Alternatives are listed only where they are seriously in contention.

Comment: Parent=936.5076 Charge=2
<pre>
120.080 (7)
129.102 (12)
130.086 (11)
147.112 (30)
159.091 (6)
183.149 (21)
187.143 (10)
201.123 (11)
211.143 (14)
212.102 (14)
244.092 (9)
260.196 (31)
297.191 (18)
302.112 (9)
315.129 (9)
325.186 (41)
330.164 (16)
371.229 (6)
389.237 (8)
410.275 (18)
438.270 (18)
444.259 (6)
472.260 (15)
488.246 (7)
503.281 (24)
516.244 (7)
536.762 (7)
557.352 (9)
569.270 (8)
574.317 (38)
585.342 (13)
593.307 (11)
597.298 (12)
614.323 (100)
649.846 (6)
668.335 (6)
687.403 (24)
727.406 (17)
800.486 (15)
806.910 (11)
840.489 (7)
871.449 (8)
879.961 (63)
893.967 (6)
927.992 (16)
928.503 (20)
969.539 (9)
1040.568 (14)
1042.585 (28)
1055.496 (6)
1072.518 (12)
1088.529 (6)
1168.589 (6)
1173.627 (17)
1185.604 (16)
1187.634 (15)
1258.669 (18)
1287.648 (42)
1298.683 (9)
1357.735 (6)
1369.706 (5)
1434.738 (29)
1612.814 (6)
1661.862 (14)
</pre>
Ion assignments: immonium F = 120.080, y1-H2O = 129.102, y1-NH3 = 130.086, y1 = 147.112, a2 = 183.149, b2 = 211.143, PGG internal = 212.102, NE internal = 244.092, y2 = 260.196, a4 = 297.191, ANE internal = 315.129, b4 = 325.186, y3-H2O = 371.229, y3 = 389.237, a5 = 410.275, b5 = 438.270, y4 = 503.281, y5 = 574.317, b6 = 585.342, y6 = 687.403, y7 = 800.486, y16-NH3++ = 871.449, y16++ = 879.961, parent-NH3++ = 927.992, y9 = 1042.585, b10-NH3 = 1055.496, b10 = 1072.518, b11-NH3 = 1168.589, y10 = 1173.627, b11 = 1185.604, b12 = 1298.683, y12 = 1434.738, b15 = 1612.814, y15 = 1661.862
Top hit: LPGGLFNMNQLLANEIK
Match probability: 0.99
Lower-ranked matches: none in contention
Formula: C84H138N22O24S
Calculated monoisotopic mass: 1870.9975 Da
Matched intensity: 59%
Source protein: Beta-citrylglutamate synthase B (RIMKLB, Q9ULI2)
Residues: 366-382

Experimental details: The biological source of the sample is Homo sapiens. Recorded for this sample: material: primary fallopian tube epithelial cells. The protein sample was treated with trypsin for digestion. Precursor fragmentation: HCD.